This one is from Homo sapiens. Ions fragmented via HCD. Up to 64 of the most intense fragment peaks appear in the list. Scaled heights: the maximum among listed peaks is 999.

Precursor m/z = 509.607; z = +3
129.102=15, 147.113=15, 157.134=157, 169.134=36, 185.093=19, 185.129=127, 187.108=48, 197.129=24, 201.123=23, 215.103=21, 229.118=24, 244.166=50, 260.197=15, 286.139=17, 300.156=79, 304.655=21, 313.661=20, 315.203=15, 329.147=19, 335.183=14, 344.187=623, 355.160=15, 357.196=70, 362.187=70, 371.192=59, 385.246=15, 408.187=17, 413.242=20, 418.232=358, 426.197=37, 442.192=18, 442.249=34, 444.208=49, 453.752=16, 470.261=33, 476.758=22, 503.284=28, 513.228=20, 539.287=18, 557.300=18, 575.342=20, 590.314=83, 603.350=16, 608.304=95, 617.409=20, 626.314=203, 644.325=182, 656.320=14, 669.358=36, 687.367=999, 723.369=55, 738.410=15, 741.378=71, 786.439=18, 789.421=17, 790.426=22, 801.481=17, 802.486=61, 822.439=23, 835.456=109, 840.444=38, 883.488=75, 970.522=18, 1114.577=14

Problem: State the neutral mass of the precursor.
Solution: In daltons, 1525.799, from (m/z − 1.00728) × 3.

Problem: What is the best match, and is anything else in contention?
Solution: ALDLGSSPVPSSTAPK - 0.99

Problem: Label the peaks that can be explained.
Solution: 129.10 y1-18, 147.11 y1, 157.13 a2, 169.13 int PV-28, 185.09 int SP, 185.13 b2, 197.13 int PV, 201.12 int LD-28, 229.12 int LD, 244.17 y2, 286.14 int DLG, 300.16 b3, 315.20 y3, 329.15 int GSSP, 335.18 y7-18(2+), 344.19 y7(2+), 371.19 int SSPV, 385.25 a4, 413.24 b4, 442.25 y9(2+), 444.21 int PSSTA, 470.26 b5, 476.76 y10-18(2+), 503.28 y5, 539.29 b6-18, 590.31 y6, 626.31 b7-18, 644.33 b7, 669.36 y7-18, 687.37 y7, 723.37 b8-18, 741.38 b8, 786.44 y8, 822.44 b9-18, 840.44 b9, 883.49 y9, 970.52 y10, 1114.58 y12

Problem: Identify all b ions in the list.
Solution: b2, b3, b4, b5, b7, b8 and b9.

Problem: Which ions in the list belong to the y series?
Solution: y1, y2, y3, y5, y6, y7, y8, y9, y10 and y12.

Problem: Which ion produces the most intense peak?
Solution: Peak at m/z 687.367, assigned y7: the last 7 residues (PSSTAPK), charge 1+.